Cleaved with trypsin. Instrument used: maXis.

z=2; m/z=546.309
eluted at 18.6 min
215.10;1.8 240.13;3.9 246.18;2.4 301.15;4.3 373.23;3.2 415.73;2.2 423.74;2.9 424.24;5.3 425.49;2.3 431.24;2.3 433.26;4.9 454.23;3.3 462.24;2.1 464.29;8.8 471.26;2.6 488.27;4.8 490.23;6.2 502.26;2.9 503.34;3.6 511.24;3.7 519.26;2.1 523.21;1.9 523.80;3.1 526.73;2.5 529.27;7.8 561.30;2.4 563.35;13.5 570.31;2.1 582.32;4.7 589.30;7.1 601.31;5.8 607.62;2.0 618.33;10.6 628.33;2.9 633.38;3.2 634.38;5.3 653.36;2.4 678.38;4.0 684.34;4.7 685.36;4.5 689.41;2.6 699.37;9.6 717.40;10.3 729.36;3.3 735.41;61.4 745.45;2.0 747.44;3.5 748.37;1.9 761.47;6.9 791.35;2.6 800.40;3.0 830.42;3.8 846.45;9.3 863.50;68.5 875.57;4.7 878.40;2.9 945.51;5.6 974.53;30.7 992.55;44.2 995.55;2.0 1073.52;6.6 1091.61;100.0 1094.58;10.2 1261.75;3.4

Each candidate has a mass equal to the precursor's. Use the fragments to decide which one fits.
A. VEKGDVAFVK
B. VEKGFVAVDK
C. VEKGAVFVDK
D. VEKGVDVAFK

Option A. Matching b and y ions: 12 for A, 6 for B, 5 for C and 7 for D.

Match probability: 99%
Assigned peaks: 215.10 (internal-DV) | 246.18 (y2) | 423.74 (y8-NH3++) | 464.29 (y4) | 511.24 (b5-H2O) | 529.27 (b5) | 563.35 (y5) | 628.33 (b6) | 678.38 (y6) | 699.37 (b7) | 717.40 (y7-H2O) | 735.41 (y7) | 846.45 (b8) | 863.50 (y8) | 945.51 (b9) | 974.53 (y9-H2O) | 992.55 (y9) | 1091.61 (precursor)